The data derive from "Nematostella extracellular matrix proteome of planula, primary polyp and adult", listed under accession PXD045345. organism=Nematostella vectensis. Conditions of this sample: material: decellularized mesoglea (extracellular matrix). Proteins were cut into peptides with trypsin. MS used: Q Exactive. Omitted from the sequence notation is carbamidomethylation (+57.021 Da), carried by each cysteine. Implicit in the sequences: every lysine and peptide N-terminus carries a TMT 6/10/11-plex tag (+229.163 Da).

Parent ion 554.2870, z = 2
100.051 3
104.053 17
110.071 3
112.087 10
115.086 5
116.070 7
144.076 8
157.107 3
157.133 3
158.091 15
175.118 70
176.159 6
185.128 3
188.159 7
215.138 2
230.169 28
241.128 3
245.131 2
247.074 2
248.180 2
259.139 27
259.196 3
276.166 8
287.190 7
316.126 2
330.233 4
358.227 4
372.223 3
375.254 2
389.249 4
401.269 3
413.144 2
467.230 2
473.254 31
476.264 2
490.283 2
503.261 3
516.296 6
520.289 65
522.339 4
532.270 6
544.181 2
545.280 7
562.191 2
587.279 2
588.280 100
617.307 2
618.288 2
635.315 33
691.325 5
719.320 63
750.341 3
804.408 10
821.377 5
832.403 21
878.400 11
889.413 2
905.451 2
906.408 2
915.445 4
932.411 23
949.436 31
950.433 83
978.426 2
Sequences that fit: {"GADDMITR": "possible, 40%", "GDADMITR": "unlikely, 35%", "none of these": "unlikely, 25%"}
Observed mass: 1106.559 Da
Ion assignments, taking the likeliest candidate:
175.118,y_1
276.166,y_2
389.249,y_3
520.289,y_4
635.315,y_5
750.341,y_6
821.377,y_7
287.190,b_1
358.227,b_2
473.254,b_3
588.280,b_4
719.320,b_5
832.403,b_6
157.107,y_1-H2O
158.091,y_1-NH3
259.139,y_2-NH3
372.223,y_3-NH3
503.261,y_4-NH3
617.307,y_5-H2O
618.288,y_5-NH3
915.445,b_7-H2O
259.196,a_1
330.233,a_2
691.325,a_5
804.408,a_6
545.280,p-H2O++
215.138,internal IT
245.131,internal MI
247.074,internal DM
104.053,immonium M
112.087,immonium R-NH3
230.169,intact tag